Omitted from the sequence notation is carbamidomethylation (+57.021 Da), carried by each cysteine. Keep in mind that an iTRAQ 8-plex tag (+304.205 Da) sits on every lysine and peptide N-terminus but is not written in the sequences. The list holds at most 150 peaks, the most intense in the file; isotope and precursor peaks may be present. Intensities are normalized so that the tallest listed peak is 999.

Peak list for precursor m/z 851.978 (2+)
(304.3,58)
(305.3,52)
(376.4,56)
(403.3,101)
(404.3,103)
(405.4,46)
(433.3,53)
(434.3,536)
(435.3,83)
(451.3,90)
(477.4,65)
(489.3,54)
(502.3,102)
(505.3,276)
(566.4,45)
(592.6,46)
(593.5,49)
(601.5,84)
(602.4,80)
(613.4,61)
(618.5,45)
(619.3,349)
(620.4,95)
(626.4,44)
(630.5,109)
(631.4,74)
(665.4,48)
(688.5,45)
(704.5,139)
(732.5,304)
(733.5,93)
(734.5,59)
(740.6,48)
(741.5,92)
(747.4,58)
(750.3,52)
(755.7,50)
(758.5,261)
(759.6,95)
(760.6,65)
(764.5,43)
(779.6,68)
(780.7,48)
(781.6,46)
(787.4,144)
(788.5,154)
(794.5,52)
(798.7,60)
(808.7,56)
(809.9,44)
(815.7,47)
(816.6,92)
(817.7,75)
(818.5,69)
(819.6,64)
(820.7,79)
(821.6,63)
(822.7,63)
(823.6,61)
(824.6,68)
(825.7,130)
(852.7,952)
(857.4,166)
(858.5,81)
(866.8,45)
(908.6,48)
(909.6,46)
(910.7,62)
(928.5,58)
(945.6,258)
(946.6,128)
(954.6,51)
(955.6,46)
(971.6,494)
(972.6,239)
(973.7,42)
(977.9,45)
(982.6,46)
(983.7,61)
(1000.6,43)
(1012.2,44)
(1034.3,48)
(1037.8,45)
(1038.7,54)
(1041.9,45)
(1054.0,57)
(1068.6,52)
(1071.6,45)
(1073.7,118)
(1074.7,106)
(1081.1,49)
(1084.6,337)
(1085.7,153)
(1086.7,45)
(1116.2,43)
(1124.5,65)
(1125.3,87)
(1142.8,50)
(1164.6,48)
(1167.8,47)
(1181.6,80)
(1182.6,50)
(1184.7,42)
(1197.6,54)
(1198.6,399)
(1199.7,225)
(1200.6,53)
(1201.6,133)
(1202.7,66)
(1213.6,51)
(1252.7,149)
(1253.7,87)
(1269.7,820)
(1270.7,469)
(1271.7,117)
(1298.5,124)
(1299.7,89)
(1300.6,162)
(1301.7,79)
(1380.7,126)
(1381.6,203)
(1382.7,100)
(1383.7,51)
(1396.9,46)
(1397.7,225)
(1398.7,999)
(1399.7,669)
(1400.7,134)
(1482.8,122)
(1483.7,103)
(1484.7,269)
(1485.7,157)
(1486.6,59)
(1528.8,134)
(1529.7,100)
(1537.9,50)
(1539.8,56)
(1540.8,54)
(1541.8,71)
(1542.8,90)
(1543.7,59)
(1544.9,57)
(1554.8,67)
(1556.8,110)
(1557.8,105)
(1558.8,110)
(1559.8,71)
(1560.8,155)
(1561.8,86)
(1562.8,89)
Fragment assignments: y3 403.3, y4 502.3, y5 630.5, y6 758.5, y7 857.4, y8 971.6, y9 1084.6, y10 1198.6, y11 1269.7, b1 434.3, b2 505.3, b3 619.3, b4 732.5, b6 945.6, b7 1073.7, b8 1201.6, b9 1300.6, b11 1528.8, y5-NH3 613.4, y8-NH3 954.6, y10-NH3 1181.6, y11-NH3 1252.7, b6-NH3 928.5, b8-NH3 1184.7, a4 704.5, b1 13C 435.3, b3 13C 620.4, b4 13C 733.5, y6 13C 759.6, y7 13C 858.5, b6 13C 946.6, y8 13C 972.6, y9 13C 1085.7, y10-NH3 13C 1182.6, y10 13C 1199.7, b8 13C 1202.7, y11-NH3 13C 1253.7, y11 13C 1270.7, b9 13C 1301.7, b11 13C 1529.7
Possible sequences:
1) EANLNVQQVVER, probability 90%
Chemical formula: C65[13C]7H123N22[15N]O24
Intensity explained: 42%
Backbone bonds with an ion: 10 of 11
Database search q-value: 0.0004
Neutral mass: 1701.941 Da

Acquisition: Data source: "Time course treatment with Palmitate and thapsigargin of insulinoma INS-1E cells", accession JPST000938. The sample comes from Rattus rattus. Protease for the digest: trypsin. Fragmentation was carried out by CID, with LTQ Orbitrap Velos as the instrument. Low-resolution MS/MS; allow 0.5 m/z on fragment masses.